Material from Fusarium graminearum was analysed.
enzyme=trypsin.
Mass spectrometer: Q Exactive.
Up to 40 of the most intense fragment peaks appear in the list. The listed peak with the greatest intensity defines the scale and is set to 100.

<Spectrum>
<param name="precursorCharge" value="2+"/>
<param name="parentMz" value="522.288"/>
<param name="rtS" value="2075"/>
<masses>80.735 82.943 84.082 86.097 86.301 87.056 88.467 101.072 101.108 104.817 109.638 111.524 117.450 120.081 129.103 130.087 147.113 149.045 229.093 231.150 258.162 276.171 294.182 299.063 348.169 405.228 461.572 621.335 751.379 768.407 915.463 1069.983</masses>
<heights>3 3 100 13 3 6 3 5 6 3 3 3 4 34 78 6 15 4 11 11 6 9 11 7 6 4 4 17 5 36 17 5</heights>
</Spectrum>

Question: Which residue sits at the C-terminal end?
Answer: K = lysine.

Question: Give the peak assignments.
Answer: y1 +K = 147.11 | y2 +F = 294.18 | y6 = 621.34 | y7 +F = 768.41 | y8 +F = 915.46 | b2 +KF = 276.17 | y1-H2O = 129.10 | y1-NH3 = 130.09 | y7-NH3 = 751.38 | b2-H2O = 258.16 | b3-H2O = 405.23 | a1 = 101.11 | internal GGN = 229.09 | Imm-K-NH3 = 84.08 | Imm-N = 87.06 | Imm-F = 120.08

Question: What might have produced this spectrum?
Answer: {"KFFVGGNFK": "99%"}

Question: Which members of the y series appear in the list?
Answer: y1, y2, y6, y7 and y8.

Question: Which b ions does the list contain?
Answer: b2.

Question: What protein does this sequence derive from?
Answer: Triosephosphate isomerase (FUG_LOCUS103904, A0A2H3G528, Gibberella zeae), residues 4 to 12.

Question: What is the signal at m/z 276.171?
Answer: m/z 276.171, ion b2, the first 2 residues (KF), charge 1+.